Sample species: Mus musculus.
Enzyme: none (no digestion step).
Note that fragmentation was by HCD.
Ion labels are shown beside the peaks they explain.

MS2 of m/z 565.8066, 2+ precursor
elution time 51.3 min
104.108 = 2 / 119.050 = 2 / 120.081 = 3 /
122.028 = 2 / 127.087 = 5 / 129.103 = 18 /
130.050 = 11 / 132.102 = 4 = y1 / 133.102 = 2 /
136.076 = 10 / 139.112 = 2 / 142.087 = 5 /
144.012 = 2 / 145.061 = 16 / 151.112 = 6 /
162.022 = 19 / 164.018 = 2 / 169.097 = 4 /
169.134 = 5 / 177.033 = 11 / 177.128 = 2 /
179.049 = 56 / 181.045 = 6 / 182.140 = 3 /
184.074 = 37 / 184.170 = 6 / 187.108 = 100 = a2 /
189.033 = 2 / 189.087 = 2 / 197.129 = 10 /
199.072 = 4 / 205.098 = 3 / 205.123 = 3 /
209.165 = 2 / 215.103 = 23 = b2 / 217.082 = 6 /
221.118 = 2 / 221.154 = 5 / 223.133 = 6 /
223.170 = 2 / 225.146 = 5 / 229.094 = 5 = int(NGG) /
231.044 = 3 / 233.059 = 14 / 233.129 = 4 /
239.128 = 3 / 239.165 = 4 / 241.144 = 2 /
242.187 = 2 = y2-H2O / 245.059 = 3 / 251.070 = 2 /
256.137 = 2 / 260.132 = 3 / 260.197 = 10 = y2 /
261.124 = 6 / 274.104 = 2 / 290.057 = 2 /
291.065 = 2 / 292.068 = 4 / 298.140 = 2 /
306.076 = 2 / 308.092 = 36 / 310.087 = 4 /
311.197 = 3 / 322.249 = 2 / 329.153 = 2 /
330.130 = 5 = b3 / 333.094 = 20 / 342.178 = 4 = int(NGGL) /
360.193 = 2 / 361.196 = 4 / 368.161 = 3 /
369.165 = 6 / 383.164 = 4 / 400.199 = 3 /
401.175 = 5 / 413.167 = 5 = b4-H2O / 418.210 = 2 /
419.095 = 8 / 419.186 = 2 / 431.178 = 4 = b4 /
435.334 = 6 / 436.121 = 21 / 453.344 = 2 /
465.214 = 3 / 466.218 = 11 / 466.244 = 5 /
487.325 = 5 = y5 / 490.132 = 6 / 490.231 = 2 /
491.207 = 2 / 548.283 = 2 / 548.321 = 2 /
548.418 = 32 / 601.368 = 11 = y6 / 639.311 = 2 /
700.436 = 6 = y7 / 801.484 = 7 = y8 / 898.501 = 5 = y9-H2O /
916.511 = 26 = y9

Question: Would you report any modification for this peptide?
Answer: No, there is none to report.

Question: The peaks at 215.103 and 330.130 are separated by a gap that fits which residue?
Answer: Difference 115.027, in line with aspartate (D) (residue mass 115.027).

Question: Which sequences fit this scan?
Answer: DVDTVNGGLKL - 99%